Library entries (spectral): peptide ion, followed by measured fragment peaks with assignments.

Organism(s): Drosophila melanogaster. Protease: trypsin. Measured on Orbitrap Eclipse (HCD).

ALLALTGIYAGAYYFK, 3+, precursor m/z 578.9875
143.118 25
147.113 36 y1
149.045 40
157.133 62 a2
167.055 39
171.113 12
173.128 19
183.149 11
185.128 49 b2
186.123 11
197.128 11
199.180 19
201.123 18
207.113 17
213.160 12
215.139 13
227.175 12
228.134 13
235.108 18
239.094 13
240.097 27
242.150 18
254.150 11
260.197 20
292.130 16 int. YAG
294.182 30 y2
296.136 14
298.213 23 b3
299.062 17
309.160 86
325.187 11
337.154 43
355.070 35
357.068 49
359.029 21
369.249 11 b4
395.204 16
400.985 11
408.191 17
418.995 27
438.271 12
457.244 27 y3
465.213 14
475.003 100
493.013 11
508.287 27
509.305 20
527.319 24
600.877 16
620.307 22 y4
622.390 20 b7-H2O
640.402 20 b7
656.441 11
657.420 13
671.352 46
691.345 13 y5
714.437 24
729.361 13
748.365 88 y6
764.964 18
819.402 67 y7
834.796 12
982.464 42 y8
1152.568 17 y10
Assignment confidence: 99%

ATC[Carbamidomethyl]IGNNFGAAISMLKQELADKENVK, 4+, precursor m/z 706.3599
172.071 9 int. GN
173.092 12 b2
224.103 17
234.123 7 int. NF-CO
242.113 5
246.127 44 int. C[Carbamidomethyl]I-CO
262.086 5 int. TC[Carbamidomethyl]
262.119 7 int. NF
269.088 5
274.122 9 int. C[Carbamidomethyl]I
286.115 11 int. GNN
315.112 46 b3-H2O
327.202 5
333.122 24 b3
355.197 10
360.225 8 y3
371.135 5
405.188 7
433.182 7 int. GNNF
446.206 5 b4
489.266 7 y4
527.189 6
559.229 6
582.988 5
598.226 5
615.252 5
617.361 18 y5
649.019 6 y18^3
651.356 11 y11^2
684.726 7
713.304 6 b7-H2O
714.292 5 b7-NH3
718.385 5
731.314 8 b7
732.389 13 y6
773.419 12 y13^2
781.729 5
787.402 7
793.414 6
803.426 19 y7
816.934 62 y14^2
825.100 5
873.476 36 y15^2
880.471 5
899.979 5
900.482 6 y16-NH3^2
908.994 38 y16^2
916.509 15 y8
944.513 24 y17^2
964.017 5 y18-H2O^2
964.515 7 y18-NH3^2
973.023 100 y18^2
1045.552 12 y9
1046.557 35 y19^2
1049.612 6
1050.616 9
1103.578 12 y20^2
1155.598 6 y10-H2O
1156.589 11 y10-NH3
1173.609 18 y10
1180.600 7 y22-NH3^2
1189.111 20 y22^2
1301.705 13 y11
1632.858 7 y14
Assignment confidence: 99%